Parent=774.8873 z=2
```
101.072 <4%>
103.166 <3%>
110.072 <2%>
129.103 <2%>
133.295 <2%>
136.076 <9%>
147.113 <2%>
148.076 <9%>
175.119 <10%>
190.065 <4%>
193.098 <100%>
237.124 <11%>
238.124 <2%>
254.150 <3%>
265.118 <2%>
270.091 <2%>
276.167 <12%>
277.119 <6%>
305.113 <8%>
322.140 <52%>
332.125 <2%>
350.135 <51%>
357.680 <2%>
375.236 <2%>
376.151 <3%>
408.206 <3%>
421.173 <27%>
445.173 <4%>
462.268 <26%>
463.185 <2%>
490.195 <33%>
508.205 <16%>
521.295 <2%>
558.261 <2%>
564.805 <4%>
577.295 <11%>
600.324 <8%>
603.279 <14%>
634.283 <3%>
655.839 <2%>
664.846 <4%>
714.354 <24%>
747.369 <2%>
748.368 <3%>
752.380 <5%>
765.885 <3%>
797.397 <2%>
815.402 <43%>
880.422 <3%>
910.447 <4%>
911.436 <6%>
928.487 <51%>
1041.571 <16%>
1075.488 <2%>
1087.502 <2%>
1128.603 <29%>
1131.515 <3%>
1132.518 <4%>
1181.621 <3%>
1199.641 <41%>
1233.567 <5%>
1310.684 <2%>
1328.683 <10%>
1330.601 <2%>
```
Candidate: [Carbamidomethyl]-YEASILTHDSSIR
Confidence in the match: moderate, 80%
Assigned peaks:
110.072	immonium H
136.076	immonium Y
175.119	y_1
193.098	a_1
322.140	a_2
332.125	b_2-H2O
350.135	b_2
357.680	y_6²⁺
375.236	y_3
408.206	y_7²⁺
421.173	b_3
462.268	y_4
490.195	b_4-H2O
508.205	b_4
564.805	y_10²⁺
577.295	y_5
600.324	y_11²⁺
603.279	b_5-H2O
655.839	y_12-H2O²⁺
664.846	y_12²⁺
714.354	y_6
765.885	precursor-H2O²⁺
797.397	y_7-H2O
815.402	y_7
928.487	y_8
1041.571	y_9
1087.502	b_9
1128.603	y_10
1181.621	y_11-H2O
1199.641	y_11
1310.684	y_12-H2O
1328.683	y_12

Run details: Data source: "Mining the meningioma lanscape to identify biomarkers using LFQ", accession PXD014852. The sample analysed here came from Homo sapiens. The sample: material: brain tumor tissue; clinical group: meningioma. Enzyme used for proteolysis: trypsin. Spectra were recorded on Q Exactive using HCD fragmentation.